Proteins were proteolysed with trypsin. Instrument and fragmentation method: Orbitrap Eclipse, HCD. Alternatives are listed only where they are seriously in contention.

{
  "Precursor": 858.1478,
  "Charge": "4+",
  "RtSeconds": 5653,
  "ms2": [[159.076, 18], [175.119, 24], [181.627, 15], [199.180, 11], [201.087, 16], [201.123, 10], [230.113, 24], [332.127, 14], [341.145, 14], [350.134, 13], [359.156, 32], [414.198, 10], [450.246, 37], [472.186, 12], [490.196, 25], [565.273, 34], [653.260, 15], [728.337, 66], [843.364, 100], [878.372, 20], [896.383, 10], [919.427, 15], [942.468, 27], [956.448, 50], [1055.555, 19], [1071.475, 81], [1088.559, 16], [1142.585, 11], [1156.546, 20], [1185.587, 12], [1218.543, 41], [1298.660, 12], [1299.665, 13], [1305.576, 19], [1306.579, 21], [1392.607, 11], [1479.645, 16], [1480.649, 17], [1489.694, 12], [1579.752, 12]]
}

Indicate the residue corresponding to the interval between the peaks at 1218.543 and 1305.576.
gap=87.033; residue=serine (S); residue mass=87.032

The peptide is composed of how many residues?
31 amino acid residues.

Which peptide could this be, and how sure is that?
SAAEMYGSVPEHPSPSPLLSSSFDLDYDFQR [0.99]

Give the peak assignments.
- b2+, 159.08
- y1+, 175.12
- int(AE), 201.09
- int(LS), 201.12
- b3+, 230.11
- int(AEM), 332.13
- b4-H2O+, 341.15
- int(SFD), 350.13
- b4+, 359.16
- y3+, 450.25
- b5-H2O+, 472.19
- b5+, 490.20
- y4+, 565.27
- b6+, 653.26
- y5+, 728.34
- y6+, 843.36
- b9-H2O+, 878.37
- b9+, 896.38
- b18++, 919.43
- y7+, 956.45
- y8+, 1071.48
- y9+, 1218.54
- y10+, 1305.58
- y10+ 13C, 1306.58
- y11+, 1392.61
- y12+, 1479.65
- y12+ 13C, 1480.65

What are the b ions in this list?
b2, b3, b4, b5, b6, b9 and b18.

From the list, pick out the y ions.
y1, y3, y4, y5, y6, y7, y8, y9, y10, y11 and y12.

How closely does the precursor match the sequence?
The theoretical value, m/z 858.1450, yields a relative error of +3.3 ppm.